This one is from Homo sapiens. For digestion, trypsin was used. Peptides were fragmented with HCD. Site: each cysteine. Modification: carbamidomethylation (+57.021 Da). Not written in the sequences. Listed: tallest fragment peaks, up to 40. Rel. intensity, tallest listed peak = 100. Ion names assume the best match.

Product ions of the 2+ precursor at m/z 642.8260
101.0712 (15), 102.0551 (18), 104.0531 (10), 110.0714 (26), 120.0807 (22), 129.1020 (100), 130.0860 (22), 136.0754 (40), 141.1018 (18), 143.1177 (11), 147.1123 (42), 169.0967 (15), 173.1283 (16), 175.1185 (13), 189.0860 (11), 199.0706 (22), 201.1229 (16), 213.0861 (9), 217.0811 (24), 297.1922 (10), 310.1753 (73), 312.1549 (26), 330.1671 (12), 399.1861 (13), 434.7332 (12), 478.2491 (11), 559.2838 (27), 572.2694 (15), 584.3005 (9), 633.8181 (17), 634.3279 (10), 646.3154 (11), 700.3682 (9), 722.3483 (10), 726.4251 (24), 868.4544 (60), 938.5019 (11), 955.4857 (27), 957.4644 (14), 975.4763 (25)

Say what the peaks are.
a1 102.06 | imm F 120.08 | y1-H2O 129.10 | y1-NH3 130.09 | imm Y 136.08 | internal-PA-CO 141.10 | y1 147.11 | internal-PA 169.10 | internal-SL-CO 173.13 | a2 189.09 | b2-H2O 199.07 | internal-SL 201.12 | b2 217.08 | internal-PAK 297.19 | y2 310.18 | b3-H2O 312.15 | b3 330.17 | b4-H2O 399.19 | y7 2+ 434.73 | y8 2+ 478.25 | internal-PAKFD 559.28 | y4 572.27 | precursor-H2O 2+ 633.82 | y5 700.37 | internal-PAKFDY 722.35 | y7 868.45 | y8 955.49 | b9-H2O 957.46 | b9 975.48

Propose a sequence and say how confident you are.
{"ESLSPAKFDYK": "99%"}

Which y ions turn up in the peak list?
y1, y2, y4, y5, y7 and y8.

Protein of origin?
Sperm-associated antigen 16 protein (SPAG16, Q8N0X2), residues 333 to 343.

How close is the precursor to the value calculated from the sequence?
The error is -1.8 ppm relative to the theoretical m/z of 642.8272.

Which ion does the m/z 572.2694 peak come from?
m/z 572.2694, ion y4, the last 4 residues (FDYK), charge 1+.